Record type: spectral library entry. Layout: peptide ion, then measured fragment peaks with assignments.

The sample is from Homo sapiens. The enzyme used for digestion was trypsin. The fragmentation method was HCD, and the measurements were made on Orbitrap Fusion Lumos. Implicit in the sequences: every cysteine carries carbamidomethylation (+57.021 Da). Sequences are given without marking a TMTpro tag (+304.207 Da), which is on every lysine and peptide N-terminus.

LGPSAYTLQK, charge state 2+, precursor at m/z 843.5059
175.119	17	?
178.408	999	?
178.414	34	?
178.417	27	?
199.788	15	?
230.170	48	?
232.176	10	?
233.180	18	?
305.214	37	tag ion
388.287	17	?
390.303	33	a1
394.139	10	?
418.299	116	b1
433.273	13	?
451.320	73	y1
475.319	51	b2
484.325	15	?
579.379	50	y2
632.274	10	?
656.524	10	?
659.406	14	b4
692.463	35	y3
730.442	30	b5
793.511	46	y4
811.991	13	?
834.502	14	p-H2O++
835.484	15	?
893.506	37	b6
929.156	16	?
956.575	38	y5
994.553	36	b7
1027.608	17	y6
1089.627	11	b8-H2O
1107.636	29	b8
1113.601	14	?
1211.696	38	y8
1235.695	28	b9
1254.716	19	?
1268.717	93	y9
1381.802	16	?
1453.829	12	?
1456.849	25	?
1457.834	22	?
1523.878	13	?
1524.870	79	?
1525.866	115	?
1529.881	100	?
1530.884	156	?
Reliability: almost certain, 99%

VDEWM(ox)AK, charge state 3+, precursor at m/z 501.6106
149.480	26	?
149.490	30	?
149.495	30	?
149.499	27	?
149.505	37	?
149.509	26	?
149.514	58	?
149.519	56	?
149.524	92	?
149.529	107	?
149.534	95	?
149.539	249	?
149.545	282	?
149.550	133	?
149.555	102	?
149.560	113	?
149.565	62	?
149.570	65	?
149.575	36	?
149.580	35	?
149.585	35	?
149.590	26	?
149.595	34	?
149.605	25	?
159.092	814	imm W
170.060	39	?
178.409	152	?
187.087	96	?
191.085	52	?
230.170	69	?
253.097	37	?
270.124	26	?
303.201	137	y3-CH4SO++
305.215	81	tag ion
335.201	26	y3++
376.289	52	a1
385.712	24	?
387.728	30	?
388.289	47	?
394.717	96	?
403.722	44	?
404.284	154	b1
417.720	25	?
451.321	491	y1
459.239	29	?
480.279	83	p-CH4SO+++
491.237	24	?
519.311	436	b2
521.355	28	?
522.358	872	y2
532.342	85	?
605.395	171	y3-CH4SO
620.359	170	a3
647.353	27	?
648.353	999	b3
669.393	127	y3
705.375	72	?
717.374	66	?
760.417	39	?
788.415	70	?
806.437	140	a4
816.422	29	b4-H2O
834.432	264	b4
852.410	134	?
Reliability: almost certain, 98%

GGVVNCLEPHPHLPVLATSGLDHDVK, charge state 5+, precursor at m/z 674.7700
110.071	84	imm H
166.061	42	?
169.133	96	int(PV-CO)
174.055	27	?
175.119	34	?
178.408	999	?
197.128	62	int(PV)
207.124	56	int(PH-CO)
214.118	30	int(VN)
235.119	220	int(PH)
275.081	31	int(NC)
310.213	28	int(LPV)
348.203	53	int(PHL)
366.222	27	?
400.733	40	?
401.741	84	y4++
419.258	93	b2
446.238	67	?
451.320	151	y1
490.331	81	a3
517.322	28	?
518.326	465	b3
544.307	58	y7++
550.389	104	y2
552.648	33	y13+++
572.640	36	?
582.315	48	int(PHPHL)
587.823	68	y8++
617.394	200	b4
638.347	75	y9++
665.416	107	y3
668.380	35	y16+++
668.715	58	y16+++ isotope
684.358	43	b10++
730.407	233	y11++
731.436	82	b5
746.417	48	y18+++
761.734	43	?
779.941	26	y12++
780.442	42	y12++ isotope
783.429	31	?
787.412	33	?
792.900	58	b12-NH3++
800.457	29	?
801.412	121	b12++
802.475	62	y4
827.460	55	?
828.468	154	y13++
843.958	51	?
849.442	54	b13-NH3++
856.778	26	?
857.955	82	b13++
858.457	106	b13++ isotope
880.805	76	?
885.009	66	y14++
891.467	33	b6
912.810	32	?
917.501	55	y5
918.819	80	?
922.474	25	?
956.016	26	b15++
1002.066	111	y16++
1133.594	60	b8
1822.163	44	?
Reliability: almost certain, 99%